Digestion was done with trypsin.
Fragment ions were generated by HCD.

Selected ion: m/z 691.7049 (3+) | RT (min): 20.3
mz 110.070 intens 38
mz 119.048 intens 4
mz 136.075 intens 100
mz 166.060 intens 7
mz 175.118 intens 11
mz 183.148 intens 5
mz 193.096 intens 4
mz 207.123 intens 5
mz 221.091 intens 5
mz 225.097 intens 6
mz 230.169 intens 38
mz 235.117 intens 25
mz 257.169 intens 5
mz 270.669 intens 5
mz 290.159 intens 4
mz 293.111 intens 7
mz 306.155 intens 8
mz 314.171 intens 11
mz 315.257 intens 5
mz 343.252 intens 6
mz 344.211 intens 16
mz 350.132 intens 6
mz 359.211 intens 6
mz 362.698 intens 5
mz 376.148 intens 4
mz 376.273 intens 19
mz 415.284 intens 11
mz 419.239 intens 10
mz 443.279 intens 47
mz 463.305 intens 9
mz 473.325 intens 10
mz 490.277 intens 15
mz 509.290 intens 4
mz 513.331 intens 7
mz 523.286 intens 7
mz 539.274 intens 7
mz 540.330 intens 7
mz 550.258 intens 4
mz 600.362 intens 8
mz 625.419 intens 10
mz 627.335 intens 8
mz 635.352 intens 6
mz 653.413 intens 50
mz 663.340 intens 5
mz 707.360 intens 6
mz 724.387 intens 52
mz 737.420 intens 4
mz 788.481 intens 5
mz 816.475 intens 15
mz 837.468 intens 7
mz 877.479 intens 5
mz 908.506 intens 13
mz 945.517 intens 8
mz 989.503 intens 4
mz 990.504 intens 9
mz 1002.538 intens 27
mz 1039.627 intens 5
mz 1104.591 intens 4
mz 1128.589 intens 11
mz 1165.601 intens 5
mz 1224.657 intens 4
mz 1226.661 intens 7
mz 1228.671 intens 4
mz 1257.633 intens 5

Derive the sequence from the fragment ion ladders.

A precursor at m/z 691.7049 with charge 3+ means a neutral mass of 2072.093 Da.

y-ion ladder, read starting at the C-terminus, from H2O plus a proton (19.018):
y1 175.118: +156.100 = R
y2 306.155: +131.037 = M
y3 419.239: +113.084 = L/I
y4 490.277: +71.038 = A
y5 627.335: +137.058 = H
y6 724.387: +97.052 = P
y7 837.468: +113.081 = L/I
y8 908.506: +71.038 = A
y10 1128.589: +220.083 = maybe G + Y; order not shown
y11 1257.633: +129.044 = E
Subtracting the last y ion from MH+: 815.47 = a gap, left open

b series read N-terminus first; origin at a proton (1.007):
b1 344.211: +343.204 = N with the terminal +229.16
b2 443.279: +99.068 = V
b3 540.330: +97.051 = P
b4 653.413: +113.083 = L/I
b5 816.475: +163.062 = Y
b6 945.517: +129.042 = E
b7 1002.538: +57.021 = G
b8 1165.601: +163.063 = Y

The peptide (tmt)-NVPIYEGYALPHAIMR is the match, with a theoretical mass of 2072.108 Da. Note that the steps do not separate L from I.

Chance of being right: 0.99
Assignments:
m/z 175.118: y1
m/z 306.155: y2
m/z 419.239: y3
m/z 490.277: y4
m/z 627.335: y5
m/z 314.171: y5 2+
m/z 724.387: y6
m/z 362.698: y6 2+
m/z 837.468: y7
m/z 908.506: y8
m/z 1128.589: y10
m/z 1257.633: y11
m/z 344.211: b1
m/z 443.279: b2
m/z 540.330: b3
m/z 653.413: b4
m/z 816.475: b5
m/z 945.517: b6
m/z 1002.538: b7
m/z 1165.601: b8
m/z 707.360: y6-NH3
m/z 415.284: a2
m/z 625.419: a4
m/z 788.481: a5
m/z 193.096: int. GY-CO
m/z 207.123: int. PH-CO
m/z 221.091: int. GY
m/z 235.117: int. PH
m/z 293.111: int. YE
m/z 350.132: int. YEG
m/z 110.070: imm. H
m/z 136.075: imm. Y
m/z 230.169: intact tag